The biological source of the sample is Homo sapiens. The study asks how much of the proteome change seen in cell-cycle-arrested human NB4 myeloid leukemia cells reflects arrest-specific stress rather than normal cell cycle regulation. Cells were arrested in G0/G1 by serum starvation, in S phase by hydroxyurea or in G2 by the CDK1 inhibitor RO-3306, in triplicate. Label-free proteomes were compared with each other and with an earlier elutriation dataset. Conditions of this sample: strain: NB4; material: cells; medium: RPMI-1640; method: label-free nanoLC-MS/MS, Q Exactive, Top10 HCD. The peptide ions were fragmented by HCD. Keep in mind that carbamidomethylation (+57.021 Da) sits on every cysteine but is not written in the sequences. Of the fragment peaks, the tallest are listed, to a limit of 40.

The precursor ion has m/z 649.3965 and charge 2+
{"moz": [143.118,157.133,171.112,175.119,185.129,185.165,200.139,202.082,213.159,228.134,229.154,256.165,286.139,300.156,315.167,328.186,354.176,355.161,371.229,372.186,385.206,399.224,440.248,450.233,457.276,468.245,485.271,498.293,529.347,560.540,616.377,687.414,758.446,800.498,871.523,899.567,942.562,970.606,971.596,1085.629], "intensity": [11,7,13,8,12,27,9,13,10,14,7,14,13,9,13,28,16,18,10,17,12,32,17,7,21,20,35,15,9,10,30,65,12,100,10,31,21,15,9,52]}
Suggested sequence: VLDAVIASAGLLR
Confidence in the match: 0.99
Competing matches: none found
Chemical formula: C58H104N16O17
Calculated monoisotopic mass: 1296.7765 Da
Intensity explained: 63%
From protein: 28S rRNA (cytosine-C(5))-methyltransferase (NSUN5, Q96P11)
Location: 49-61
Species: Homo sapiens
Order taken from the database: V1-L2, A9-L12
Fragment annotation: {"143.118": "internal AV-CO", "157.133": "internal IA-CO", "171.112": "internal AV", "175.119": "y1", "185.129": "internal IA", "185.165": "a2", "213.159": "b2", "286.139": "internal DAV", "300.156": "internal LDA", "328.186": "b3", "371.229": "a4", "399.224": "b4", "498.293": "b5", "529.347": "y5", "616.377": "y6", "687.414": "y7", "800.498": "y8", "899.567": "y9", "970.606": "y10", "1085.629": "y11"}